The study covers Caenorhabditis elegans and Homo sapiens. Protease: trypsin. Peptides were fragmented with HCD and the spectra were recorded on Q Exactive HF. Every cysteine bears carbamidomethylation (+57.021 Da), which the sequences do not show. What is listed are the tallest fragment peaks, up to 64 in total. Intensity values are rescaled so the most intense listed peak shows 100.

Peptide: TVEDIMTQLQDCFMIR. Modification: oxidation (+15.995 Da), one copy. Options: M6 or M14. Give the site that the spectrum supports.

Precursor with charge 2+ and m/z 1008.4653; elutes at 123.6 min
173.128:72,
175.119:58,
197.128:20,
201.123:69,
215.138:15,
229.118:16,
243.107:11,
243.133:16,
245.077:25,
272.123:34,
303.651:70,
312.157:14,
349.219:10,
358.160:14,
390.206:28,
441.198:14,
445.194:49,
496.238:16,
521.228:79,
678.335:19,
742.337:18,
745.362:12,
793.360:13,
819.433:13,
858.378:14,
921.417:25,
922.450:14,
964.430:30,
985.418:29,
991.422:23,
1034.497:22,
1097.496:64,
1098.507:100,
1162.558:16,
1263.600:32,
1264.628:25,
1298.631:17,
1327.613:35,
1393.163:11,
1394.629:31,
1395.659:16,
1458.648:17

The observation of y7 at 985.418, y8 at 1098.507 and y10 at 1327.613 is consistent with M14 and inconsistent with M6. TVEDIMTQLQDCFM(ox)IR, modified at M14.

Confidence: very strong, 99%
Assignments: 173.128: a2; 175.119: y1; 201.123: b2; 312.157: b3-H2O; 358.160: int(EDI); 445.194: b4; 678.335: y5-CH4SO; 742.337: y5; 985.418: y7; 1098.507: y8; 1327.613: y10; 1458.648: y11